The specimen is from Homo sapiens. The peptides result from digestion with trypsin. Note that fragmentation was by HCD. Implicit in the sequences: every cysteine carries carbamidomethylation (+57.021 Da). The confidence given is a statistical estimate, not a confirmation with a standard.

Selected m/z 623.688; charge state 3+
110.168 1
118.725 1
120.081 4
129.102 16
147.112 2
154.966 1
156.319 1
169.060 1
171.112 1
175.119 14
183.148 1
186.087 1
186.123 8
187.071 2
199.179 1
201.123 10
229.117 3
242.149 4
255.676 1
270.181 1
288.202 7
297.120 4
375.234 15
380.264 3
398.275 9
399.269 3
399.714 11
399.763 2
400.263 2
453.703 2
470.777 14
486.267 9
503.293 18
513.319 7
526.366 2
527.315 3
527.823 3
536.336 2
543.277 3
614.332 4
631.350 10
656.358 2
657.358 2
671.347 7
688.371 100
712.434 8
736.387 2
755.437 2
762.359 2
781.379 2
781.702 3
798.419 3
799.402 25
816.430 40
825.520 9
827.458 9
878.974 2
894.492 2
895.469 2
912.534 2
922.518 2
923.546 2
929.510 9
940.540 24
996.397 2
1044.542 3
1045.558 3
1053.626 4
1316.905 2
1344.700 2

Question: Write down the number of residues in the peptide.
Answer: It contains 17 residues.

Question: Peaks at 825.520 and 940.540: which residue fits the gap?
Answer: The residue mass of aspartate (D) is 115.027, which matches the gap of 115.020.

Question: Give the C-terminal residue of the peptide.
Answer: That is arginine (R).

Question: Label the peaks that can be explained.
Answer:
175.119  y1 +R
288.202  y2 +L
375.234  y3 +S
503.293  y4 +Q
631.350  y5 +Q
688.371  y6 +G
816.430  y7 +Q
929.510  y8 +I
1044.542  y9 +D
171.112  b2 +IG
398.275  b4 +KV
526.366  b5 +K
712.434  b7 +GE
825.520  b8 +I
940.540  b9 +D
470.777  b9 2+
1053.626  b10 +I
527.315  b10 2+
486.267  y4-NH3
671.347  y6-NH3
798.419  y7-H2O
799.402  y7-NH3
399.714  y7-H2O 2+
380.264  b4-H2O
169.060  int(GE-H2O)
186.087  int(QG)
186.123  int(GK)
187.071  int(GE)
201.123  int(SL)
229.117  int(ID)
242.149  int(IQ)

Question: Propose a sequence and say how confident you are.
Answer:
1. IGKVKGEIDIQGQQSLR [near certain, 99%]

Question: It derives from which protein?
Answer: Ras association domain-containing protein 8 (RASSF8, Q8NHQ8), residues 295 to 311.

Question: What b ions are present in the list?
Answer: b2, b4, b5, b7, b8, b9 and b10.

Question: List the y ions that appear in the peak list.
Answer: y1, y2, y3, y4, y5, y6, y7, y8 and y9.

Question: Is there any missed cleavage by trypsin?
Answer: missed=2; after K3 and K5.